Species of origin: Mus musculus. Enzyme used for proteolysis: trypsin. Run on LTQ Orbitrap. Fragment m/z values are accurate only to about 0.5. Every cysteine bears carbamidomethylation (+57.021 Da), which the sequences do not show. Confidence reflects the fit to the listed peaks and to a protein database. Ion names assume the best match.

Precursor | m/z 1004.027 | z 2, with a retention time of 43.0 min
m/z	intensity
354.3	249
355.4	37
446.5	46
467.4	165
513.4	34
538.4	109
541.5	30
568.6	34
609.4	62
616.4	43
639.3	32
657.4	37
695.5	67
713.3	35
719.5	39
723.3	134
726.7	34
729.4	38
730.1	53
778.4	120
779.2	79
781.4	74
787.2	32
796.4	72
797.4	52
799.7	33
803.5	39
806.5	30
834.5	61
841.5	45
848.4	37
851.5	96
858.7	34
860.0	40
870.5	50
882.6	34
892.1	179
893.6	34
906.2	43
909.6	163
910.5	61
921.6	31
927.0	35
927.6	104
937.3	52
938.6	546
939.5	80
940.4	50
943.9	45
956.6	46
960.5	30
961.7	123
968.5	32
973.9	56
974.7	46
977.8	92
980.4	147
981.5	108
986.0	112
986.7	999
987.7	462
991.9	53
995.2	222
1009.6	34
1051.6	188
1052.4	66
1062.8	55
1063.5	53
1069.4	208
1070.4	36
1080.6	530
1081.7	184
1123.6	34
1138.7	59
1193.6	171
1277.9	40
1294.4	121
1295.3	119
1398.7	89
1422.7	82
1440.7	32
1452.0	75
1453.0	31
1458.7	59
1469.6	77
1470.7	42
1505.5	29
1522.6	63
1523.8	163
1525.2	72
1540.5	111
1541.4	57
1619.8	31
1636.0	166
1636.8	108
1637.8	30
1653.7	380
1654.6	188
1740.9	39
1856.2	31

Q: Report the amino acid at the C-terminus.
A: Lysine, i.e. K.

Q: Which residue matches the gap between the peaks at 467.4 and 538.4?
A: Observed 71.0, residue mass 71.0, matched to alanine (A).

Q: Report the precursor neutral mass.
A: With 1.00728 as the proton mass, (m/z − 1.00728) × 2 = 2006.039 Da.

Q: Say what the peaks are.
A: 354.3 y3 | 467.4 y4 | 538.4 y5 | 609.4 y6 | 723.3 y7 | 851.5 y8 | 938.6 y9 | 1009.6 y10 | 1080.6 y11 | 1193.6 y12 | 1294.4 y13 | 1422.7 y14 | 1523.8 y15 | 713.3 b8 | 927.6 b10 | 1069.4 b12 | 1398.7 b15 | 1469.6 b16 | 1653.7 b18 | 1740.9 b19 | 834.5 y8-17 | 1063.5 y11-17 | 695.5 b8-18 | 796.4 b9-18 | 909.6 b10-18 | 980.4 b11-18 | 1051.6 b12-18 | 1522.6 b17-18 | 1636.0 b18-18 | 995.2 prec-18(2+) | 355.4 y3 13C | 939.5 y9 13C | 1070.4 b12 13C | 1081.7 y11 13C | 1295.3 y13 13C | 1470.7 b16 13C | 1654.6 b18 13C

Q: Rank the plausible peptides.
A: QAAAAATQTIAASQNAAISNK[Label:13C(6)] (confidence 0.99)

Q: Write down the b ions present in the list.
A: b8, b10, b12, b15, b16, b18 and b19.

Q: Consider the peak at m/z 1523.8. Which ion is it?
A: m/z 1523.8 is y15: the last 15 residues (TQTIAASQNAAISNK), charge 1+.

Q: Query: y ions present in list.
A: y3, y4, y5, y6, y7, y8, y9, y10, y11, y12, y13, y14 and y15.